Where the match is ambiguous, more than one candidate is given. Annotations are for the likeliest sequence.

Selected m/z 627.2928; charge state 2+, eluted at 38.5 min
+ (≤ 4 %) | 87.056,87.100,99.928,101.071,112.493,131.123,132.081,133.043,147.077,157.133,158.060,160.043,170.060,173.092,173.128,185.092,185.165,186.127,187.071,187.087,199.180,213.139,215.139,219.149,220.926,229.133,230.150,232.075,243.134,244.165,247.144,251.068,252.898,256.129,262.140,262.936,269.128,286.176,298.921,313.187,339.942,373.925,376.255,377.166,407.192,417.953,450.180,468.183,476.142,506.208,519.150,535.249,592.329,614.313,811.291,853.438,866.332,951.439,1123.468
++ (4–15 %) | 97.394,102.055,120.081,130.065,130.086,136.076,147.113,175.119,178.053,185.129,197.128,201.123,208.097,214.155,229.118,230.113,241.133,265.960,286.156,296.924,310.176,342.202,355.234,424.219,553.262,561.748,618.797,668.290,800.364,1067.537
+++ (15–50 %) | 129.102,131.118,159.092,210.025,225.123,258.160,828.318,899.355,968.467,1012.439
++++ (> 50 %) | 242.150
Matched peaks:
mz,ion
147.113,y1 +K
310.176,y2 +Y
424.219,y3 +N
553.262,y4 +E
668.290,y5 +D
828.318,y6 +C[Carbamidomethyl]
899.355,y7 +A
450.180,y7²⁺
1012.439,y8 +I
242.150,b2 +LQ
355.234,b3 +I
129.102,y1-H2O
130.086,y1-NH3
407.192,y3-NH3
535.249,y4-H2O
811.291,y6-NH3
1123.468,y9-NH3
561.748,y9-H2O²⁺
225.123,b2-NH3
214.155,a2
157.133,int IA-CO
185.129,int IA
232.075,int AC[Carbamidomethyl]
313.187,int QIA
476.142,int AC[Carbamidomethyl]DE
519.150,int C[Carbamidomethyl]DEN
87.056,N immonium
101.071,Q immonium
102.055,E immonium
133.043,C(cam) immonium
136.076,Y immonium
Possible peptides: {"LQIAC[Carbamidomethyl]DENYK": "high"}
Bond coverage: 8 of 9 | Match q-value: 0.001 | Source protein: Spectrin alpha chain (PLOB_00023024, A0ABN8NM60) | Taxon: Porites lobata | Measured neutral mass: 1252.571 Da | Order taken from the database: L1-Q2
Further peaks fit a co-eluting peptide: WVDNFSETKK/2 at m/z 627.31, with b2 286.156, y3 376.255, y5 592.329, y7 853.438, y8 968.467, y9 1067.537

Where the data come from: organism=Porites lobata. Reciprocal transplant experiment with lobe coral colonies from a polluted nearshore site and a less polluted offshore site, testing whether the populations are locally adapted. Fragments of three colonies per population were back- or cross-transplanted for 30 days (4 origin-by-site treatments) and the coral host proteome was compared. Sample conditions: material: coral fragment; extract: host S9 post-mitochondrial protein fraction, tryptic digest. Digestion of the proteins employed trypsin. The peptide ions were fragmented by HCD; the mass spectrometer was Q Exactive.